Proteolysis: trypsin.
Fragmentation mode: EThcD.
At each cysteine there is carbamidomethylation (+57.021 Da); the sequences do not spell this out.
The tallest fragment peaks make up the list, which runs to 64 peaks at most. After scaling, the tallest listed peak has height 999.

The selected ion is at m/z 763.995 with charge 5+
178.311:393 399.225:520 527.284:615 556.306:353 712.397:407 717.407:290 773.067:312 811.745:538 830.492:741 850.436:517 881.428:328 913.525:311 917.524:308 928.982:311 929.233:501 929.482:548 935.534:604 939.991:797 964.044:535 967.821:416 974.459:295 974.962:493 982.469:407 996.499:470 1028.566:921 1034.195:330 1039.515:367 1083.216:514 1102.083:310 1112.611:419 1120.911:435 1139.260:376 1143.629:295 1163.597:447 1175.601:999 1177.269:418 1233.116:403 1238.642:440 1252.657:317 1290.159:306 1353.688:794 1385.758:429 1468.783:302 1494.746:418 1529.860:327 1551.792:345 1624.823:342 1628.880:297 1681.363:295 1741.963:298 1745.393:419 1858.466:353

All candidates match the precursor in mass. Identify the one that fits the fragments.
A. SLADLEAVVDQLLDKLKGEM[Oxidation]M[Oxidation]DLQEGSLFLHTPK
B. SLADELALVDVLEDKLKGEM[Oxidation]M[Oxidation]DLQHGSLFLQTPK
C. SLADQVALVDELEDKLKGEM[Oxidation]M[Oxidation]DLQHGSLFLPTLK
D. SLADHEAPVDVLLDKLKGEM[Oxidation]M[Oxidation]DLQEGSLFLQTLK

The answer is B, SLADELALVDVLEDKLKGEM[Oxidation]M[Oxidation]DLQHGSLFLQTPK.

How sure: 99%
Fragment annotation: 399.225 is ALVD internal, 556.306 is z10^2, 717.407 is z6, 773.067 is z20^3, 830.492 is z7, 881.428 is z15^2, 917.524 is z8, 935.534 is c17^2, 964.044 is c18^2, 974.459 is z17^2, 974.962 is z17^2 M+1, 982.469 is y17^2, 996.499 is c27^3, 1028.566 is c19^2, 1034.195 is c28^3, 1083.216 is c29^3, 1102.083 is c20^2, 1112.611 is z10+H, 1120.911 is c30^3, 1143.629 is c11, 1163.597 is c31^3, 1175.601 is c21^2, 1233.116 is c22^2, 1353.688 is c24^2, 1385.758 is c13, 1468.783 is z13+H, 1628.880 is c15, 1741.963 is c16